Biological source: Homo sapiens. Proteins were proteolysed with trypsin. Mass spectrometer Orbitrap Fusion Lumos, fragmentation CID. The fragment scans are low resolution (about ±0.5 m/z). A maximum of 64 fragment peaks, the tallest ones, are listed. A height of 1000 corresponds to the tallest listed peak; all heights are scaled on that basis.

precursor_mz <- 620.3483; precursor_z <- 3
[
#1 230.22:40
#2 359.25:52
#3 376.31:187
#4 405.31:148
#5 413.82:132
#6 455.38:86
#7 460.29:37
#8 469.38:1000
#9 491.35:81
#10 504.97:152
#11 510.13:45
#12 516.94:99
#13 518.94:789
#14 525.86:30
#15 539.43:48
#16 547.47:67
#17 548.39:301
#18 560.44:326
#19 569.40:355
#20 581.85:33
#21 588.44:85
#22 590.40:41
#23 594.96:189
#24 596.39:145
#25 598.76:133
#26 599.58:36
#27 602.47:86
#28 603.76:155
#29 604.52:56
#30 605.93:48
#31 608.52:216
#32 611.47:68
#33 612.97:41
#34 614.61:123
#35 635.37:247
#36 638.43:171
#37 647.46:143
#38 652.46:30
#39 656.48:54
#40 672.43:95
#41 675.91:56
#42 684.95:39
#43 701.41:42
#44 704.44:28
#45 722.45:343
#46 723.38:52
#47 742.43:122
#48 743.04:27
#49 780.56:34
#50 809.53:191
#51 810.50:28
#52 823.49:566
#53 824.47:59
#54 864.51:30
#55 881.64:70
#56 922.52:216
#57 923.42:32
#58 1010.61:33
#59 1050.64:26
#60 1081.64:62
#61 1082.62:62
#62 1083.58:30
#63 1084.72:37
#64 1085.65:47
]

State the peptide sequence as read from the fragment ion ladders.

The 3+ precursor ion, m/z 620.3483, has neutral mass 1858.023 Da.

Starting from water plus a proton (19.018), the y series reads from the C-terminus:
y1 376.31: +357.29 = K(+229.16)
y2 491.35: +115.04 = D
y3 548.39: +57.04 = G
y4 635.37: +86.98 = S
y5 722.45: +87.08 = S
y6 823.49: +101.04 = T
y7 922.52: +99.03 = V
y8 1050.64: +128.12 = Q
From the end of the y ladder to the whole peptide (MH+): 808.39 = a gap, left open

Beginning at a proton (1.007), read the b ions from the N-terminus:
b ion 672.43: +671.42 = a gap, left open
b ion 809.53: +137.10 = H

These singly charged ions give only part of the sequence: {671.42}HQVTSSGDK(tmt).

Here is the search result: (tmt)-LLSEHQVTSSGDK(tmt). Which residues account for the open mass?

671.42 Da is (tmt)-LLSE, whose residues add up to 671.406.
Its calculated mass is 1858.020 Da, and the precursor gives 1858.023.

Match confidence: almost certain, 99%
Fragment ions: y1 = 376.31; y2 = 491.35; y3 = 548.39; y4 = 635.37; y5 = 722.45; y6 = 823.49; y7 = 922.52; y8 = 1050.64; y8^2 = 525.86; b4 = 672.43; b5 = 809.53; b5^2 = 405.31; b6^2 = 469.38; b7^2 = 518.94; b8^2 = 569.40; b9^2 = 612.97; b10^2 = 656.48; b11^2 = 684.95; b12^2 = 742.43; y1-17 = 359.25; y5-18 = 704.44; y8-18^2 = 516.94; b8-18^2 = 560.44; b10-18^2 = 647.46; b11-18^2 = 675.91; parent-18^3 = 614.61; y5+i = 723.38; b5+i = 810.50; y6+i = 824.47; y7+i = 923.42